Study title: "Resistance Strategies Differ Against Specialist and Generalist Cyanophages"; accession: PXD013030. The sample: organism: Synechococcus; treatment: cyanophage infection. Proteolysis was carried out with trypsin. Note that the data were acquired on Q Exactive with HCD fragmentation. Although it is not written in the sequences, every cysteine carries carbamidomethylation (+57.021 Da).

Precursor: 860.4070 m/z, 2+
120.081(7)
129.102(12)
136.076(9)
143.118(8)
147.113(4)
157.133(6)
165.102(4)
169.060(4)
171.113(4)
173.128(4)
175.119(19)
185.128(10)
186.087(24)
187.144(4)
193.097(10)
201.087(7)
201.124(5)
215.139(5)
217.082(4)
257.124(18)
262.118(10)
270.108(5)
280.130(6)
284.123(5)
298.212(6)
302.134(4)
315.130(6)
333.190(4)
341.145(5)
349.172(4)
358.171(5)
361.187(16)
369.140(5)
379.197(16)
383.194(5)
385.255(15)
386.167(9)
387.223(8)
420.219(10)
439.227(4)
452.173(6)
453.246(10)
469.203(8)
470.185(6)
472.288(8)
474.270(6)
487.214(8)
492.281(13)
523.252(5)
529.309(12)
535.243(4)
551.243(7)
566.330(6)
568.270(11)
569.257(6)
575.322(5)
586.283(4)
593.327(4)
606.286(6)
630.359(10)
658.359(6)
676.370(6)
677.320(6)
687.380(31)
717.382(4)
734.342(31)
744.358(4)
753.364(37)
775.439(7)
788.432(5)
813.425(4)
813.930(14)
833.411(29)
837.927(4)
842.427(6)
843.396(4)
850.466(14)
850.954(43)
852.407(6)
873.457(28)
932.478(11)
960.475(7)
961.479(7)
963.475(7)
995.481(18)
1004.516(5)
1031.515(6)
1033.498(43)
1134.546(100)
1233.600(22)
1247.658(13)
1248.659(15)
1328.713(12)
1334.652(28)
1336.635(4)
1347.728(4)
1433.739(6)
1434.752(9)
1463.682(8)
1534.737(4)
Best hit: ANAETVTCWGTGSPLR
Est. probability: 0.99
Calculated mass: 1718.8046 Da
Mass error: -3.0 ppm
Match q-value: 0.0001
Assigned peaks:
| m/z | ion |
|---|---|
| 169.060 | b2-NH3 |
| 175.119 | y1 |
| 186.087 | b2 |
| 257.124 | b3 |
| 284.123 | internal AET-H2O |
| 302.134 | internal AET |
| 315.130 | internal NAE |
| 358.171 | a4 |
| 369.140 | b4-NH3 |
| 385.255 | y3 |
| 386.167 | b4 |
| 469.203 | b5-H2O |
| 470.185 | b5-NH3 |
| 472.288 | y4 |
| 487.214 | b5 |
| 529.309 | y5 |
| 568.270 | b6-H2O |
| 569.257 | b6-NH3 |
| 586.283 | b6 |
| 630.359 | y6 |
| 687.380 | y7 |
| 873.457 | y8 |
| 1134.546 | y10 |
| 1233.600 | y11 |
| 1334.652 | y12 |
| 1463.682 | y13 |
| 1534.737 | y14 |